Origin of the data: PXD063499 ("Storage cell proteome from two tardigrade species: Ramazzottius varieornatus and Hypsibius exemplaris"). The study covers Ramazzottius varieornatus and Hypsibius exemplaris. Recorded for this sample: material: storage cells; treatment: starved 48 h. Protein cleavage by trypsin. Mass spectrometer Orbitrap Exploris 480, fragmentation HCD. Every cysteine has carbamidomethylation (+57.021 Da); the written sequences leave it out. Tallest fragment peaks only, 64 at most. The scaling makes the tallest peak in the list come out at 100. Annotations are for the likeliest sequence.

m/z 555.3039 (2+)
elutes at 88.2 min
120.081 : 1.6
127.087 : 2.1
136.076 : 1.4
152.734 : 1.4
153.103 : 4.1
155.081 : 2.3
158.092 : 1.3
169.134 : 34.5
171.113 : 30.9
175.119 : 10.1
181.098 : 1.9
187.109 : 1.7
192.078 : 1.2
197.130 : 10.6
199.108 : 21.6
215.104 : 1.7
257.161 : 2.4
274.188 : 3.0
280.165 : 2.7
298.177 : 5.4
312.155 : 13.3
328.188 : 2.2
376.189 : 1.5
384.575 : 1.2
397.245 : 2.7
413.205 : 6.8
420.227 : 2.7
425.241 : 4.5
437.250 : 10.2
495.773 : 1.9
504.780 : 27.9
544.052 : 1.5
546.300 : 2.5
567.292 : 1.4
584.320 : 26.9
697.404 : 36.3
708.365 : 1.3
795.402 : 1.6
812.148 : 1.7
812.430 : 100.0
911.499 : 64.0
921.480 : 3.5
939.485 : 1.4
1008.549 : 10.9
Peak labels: 175.119 [y1 +R], 274.188 [y2 +V], 437.250 [y3 +Y], 584.320 [y4 +F], 697.404 [y5 +L], 812.430 [y6 +D], 911.499 [y7 +V], 1008.549 [y8 +P], 504.780 [y8^2], 199.108 [b2 +TP], 298.177 [b3 +V], 413.205 [b4 +D], 158.092 [y1-NH3], 257.161 [y2-NH3], 420.227 [y3-NH3], 567.292 [y4-NH3], 795.402 [y6-NH3], 495.773 [y8-H2O^2], 181.098 [b2-H2O], 280.165 [b3-H2O], 171.113 [a2], 546.300 [prec-H2O^2], 169.134 [int. PV-CO], 187.109 [int. VD-CO], 197.130 [int. PV], 215.104 [int. VD], 312.155 [int. PVD], 328.188 [int. VDL], 376.189 [int. DLF], 425.241 [int. PVDL], 120.081 [immonium F], 136.076 [immonium Y]
Potential peptides: {"TPVDLFYVR": 0.99}
Mods: none
Bonds covered: 8 of 8
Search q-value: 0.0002
Protein match: Sulfite oxidase (RvY_08214, A0A1D1V7T1)
Position in protein: 44-52
Species: Ramazzottius varieornatus
Measured neutral mass: 1108.593 Da
Residues whose order the peaks leave open: none